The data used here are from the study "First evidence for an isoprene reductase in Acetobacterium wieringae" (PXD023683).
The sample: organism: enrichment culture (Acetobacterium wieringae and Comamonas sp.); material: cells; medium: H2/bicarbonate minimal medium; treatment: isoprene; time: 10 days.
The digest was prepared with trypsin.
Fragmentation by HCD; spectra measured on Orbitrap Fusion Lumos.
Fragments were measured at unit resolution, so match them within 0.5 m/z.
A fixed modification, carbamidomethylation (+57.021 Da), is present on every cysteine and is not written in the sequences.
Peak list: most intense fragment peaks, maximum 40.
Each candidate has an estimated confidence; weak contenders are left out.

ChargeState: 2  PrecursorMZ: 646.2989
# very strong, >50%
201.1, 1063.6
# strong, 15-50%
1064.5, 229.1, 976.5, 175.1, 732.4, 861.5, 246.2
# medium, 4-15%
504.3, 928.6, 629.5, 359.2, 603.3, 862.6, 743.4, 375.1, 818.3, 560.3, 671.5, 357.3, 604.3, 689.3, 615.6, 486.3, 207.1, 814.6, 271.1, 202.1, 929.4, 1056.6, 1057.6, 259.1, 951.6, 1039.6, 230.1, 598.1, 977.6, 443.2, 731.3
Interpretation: DLSDEEVEEVK
P(correct): 99%
Matched intensity: 67%; Bond coverage: 8 of 10; Precursor neutral mass: 1290.583 Da; Residues the ladder does not order: D1-L2, V10-K11
Peak labels:
* 246.2 = y2
* 375.1 = y3
* 504.3 = y4
* 603.3 = y5
* 732.4 = y6
* 861.5 = y7
* 976.5 = y8
* 1063.6 = y9
* 229.1 = b2
* 560.3 = b5
* 689.3 = b6
* 357.3 = y3-H2O
* 486.3 = y4-H2O
* 201.1 = a2
* 862.6 = y7 isotope
* 977.6 = y8 isotope
* 1064.5 = y9 isotope